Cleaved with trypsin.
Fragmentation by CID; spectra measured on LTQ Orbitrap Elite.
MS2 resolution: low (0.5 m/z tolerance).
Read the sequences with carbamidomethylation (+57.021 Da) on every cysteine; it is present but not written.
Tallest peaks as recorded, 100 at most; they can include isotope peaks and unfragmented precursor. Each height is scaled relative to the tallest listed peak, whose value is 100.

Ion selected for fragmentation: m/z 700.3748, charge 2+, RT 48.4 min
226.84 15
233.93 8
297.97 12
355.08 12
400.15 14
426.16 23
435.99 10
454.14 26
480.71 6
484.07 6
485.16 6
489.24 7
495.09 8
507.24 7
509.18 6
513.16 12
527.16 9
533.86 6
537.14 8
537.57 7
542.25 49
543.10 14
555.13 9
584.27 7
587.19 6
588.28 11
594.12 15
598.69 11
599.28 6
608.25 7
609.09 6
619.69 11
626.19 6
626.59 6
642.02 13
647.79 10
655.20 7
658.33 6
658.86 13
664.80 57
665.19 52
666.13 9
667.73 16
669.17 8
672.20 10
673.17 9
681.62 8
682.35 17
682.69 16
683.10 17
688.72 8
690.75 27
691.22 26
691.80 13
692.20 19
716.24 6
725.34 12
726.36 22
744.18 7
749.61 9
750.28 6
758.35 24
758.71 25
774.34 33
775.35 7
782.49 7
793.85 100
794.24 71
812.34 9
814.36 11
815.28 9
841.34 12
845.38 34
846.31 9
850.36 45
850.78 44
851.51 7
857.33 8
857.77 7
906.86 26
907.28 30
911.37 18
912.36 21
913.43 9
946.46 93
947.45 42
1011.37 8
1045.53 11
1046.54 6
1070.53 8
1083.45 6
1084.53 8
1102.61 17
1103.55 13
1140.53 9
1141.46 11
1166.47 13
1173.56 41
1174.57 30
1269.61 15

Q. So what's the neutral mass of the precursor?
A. The expression (m/z − 1.00728) × 2 evaluates to 1398.735 Da.

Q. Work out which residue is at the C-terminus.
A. Lysine, written K.

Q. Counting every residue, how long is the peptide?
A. 15 residues long.

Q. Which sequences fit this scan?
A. PEAGVTAADVAAISK
Estimated probability: 0.99
Close rivals: none found

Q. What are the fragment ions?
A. [(233.93, "y2"), (489.24, "y5"), (588.28, "y6"), (774.34, "y8"), (845.38, "y9"), (946.46, "y10"), (1045.53, "y11"), (1102.61, "y12"), (1173.56, "y13"), (587.19, "y13^2"), (297.97, "b3"), (355.08, "b4"), (454.14, "b5"), (555.13, "b6"), (626.19, "b7"), (812.34, "b9"), (911.37, "b10"), (1166.47, "b13"), (400.15, "y4-H2O"), (1084.53, "y12-H2O"), (537.14, "b6-H2O"), (608.25, "b7-H2O"), (794.24, "b9-H2O"), (426.16, "a5"), (527.16, "a6"), (691.22, "precursor-H2O^2"), (775.35, "y8 iso1"), (846.31, "y9 iso1"), (947.45, "y10 iso1"), (1046.54, "y11 iso1"), (1103.55, "y12 iso1"), (1174.57, "y13 iso1")]